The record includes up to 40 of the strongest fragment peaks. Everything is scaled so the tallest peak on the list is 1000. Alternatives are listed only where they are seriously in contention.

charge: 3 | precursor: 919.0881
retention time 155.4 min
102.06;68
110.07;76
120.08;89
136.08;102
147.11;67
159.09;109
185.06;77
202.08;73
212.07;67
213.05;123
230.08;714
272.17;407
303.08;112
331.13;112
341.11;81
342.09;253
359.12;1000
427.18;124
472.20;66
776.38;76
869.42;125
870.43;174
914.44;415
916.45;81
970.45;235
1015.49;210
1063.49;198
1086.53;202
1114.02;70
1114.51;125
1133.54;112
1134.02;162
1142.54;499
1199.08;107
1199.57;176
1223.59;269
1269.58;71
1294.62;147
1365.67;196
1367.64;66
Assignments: 272.17 = y2; 914.44 = y7; 1015.49 = y8; 1086.53 = y9; 1223.59 = y10; 1294.62 = y11; 1365.67 = y12; 776.38 = y14++; 869.42 = y15++; 970.45 = y17++; 1063.49 = y18++; 1114.02 = y19++; 1142.54 = y20++; 1199.08 = y21++; 230.08 = b2; 359.12 = b3; 472.20 = b4; 1133.54 = y20-H2O++; 1134.02 = y20-NH3++; 212.07 = b2-H2O; 213.05 = b2-NH3; 341.11 = b3-H2O; 342.09 = b3-NH3; 202.08 = a2; 331.13 = a3; 102.06 = Imm-E; 110.07 = Imm-H; 159.09 = Imm-W; 1114.51 = y19++ 13C
Suggested sequence: DNEIGTWSDWSVAAHATPWTEEPR
Match confidence: 0.99
Mass error: +4.2 ppm | Matched intensity: 85% | Bond coverage: 15 of 23 | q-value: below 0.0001 | Protein match: Ciliary neurotrophic factor receptor subunit alpha (CNTFR, P26992) | Species: Homo sapiens | Neutral mass: 2754.242 Da | Order taken from the database: D1-N2, S8-D9, S11-V12, P18-E22, P23-R24

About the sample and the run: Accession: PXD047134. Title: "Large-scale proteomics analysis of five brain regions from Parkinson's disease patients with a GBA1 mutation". The sample was prepared from Homo sapiens. The proteins were cleaved with trypsin. Fragmentation: HCD; instrument: Q Exactive HF.